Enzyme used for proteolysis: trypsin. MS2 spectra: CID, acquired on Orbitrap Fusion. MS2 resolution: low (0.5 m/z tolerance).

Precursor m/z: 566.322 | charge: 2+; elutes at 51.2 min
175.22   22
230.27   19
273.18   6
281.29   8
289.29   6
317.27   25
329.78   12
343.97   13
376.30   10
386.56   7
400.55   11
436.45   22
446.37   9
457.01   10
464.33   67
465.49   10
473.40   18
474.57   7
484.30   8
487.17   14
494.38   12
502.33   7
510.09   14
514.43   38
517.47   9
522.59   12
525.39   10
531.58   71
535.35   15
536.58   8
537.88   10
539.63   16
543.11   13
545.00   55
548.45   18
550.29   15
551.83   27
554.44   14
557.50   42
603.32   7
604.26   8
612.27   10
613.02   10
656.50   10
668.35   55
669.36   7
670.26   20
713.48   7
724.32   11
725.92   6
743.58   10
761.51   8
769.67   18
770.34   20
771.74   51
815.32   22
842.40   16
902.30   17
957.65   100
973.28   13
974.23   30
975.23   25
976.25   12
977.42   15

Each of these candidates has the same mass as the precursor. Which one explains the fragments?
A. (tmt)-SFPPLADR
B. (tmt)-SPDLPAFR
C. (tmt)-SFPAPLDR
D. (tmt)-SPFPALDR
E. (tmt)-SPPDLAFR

A; (tmt)-SFPPLADR. b and y ions matched in the spectrum: 9 for A, 5 for B, 7 for C, 6 for D and 4 for E.

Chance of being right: 0.98
Peak annotations: [(175.22, "y1"), (668.35, "y6"), (815.32, "y7"), (317.27, "b1"), (464.33, "b2"), (771.74, "b5"), (842.40, "b6"), (957.65, "b7"), (273.18, "y2-NH3"), (446.37, "b2-H2O"), (289.29, "a1"), (436.45, "a2"), (557.50, "precursor-H2O++"), (465.49, "b2 M+1"), (669.36, "y6 M+1")]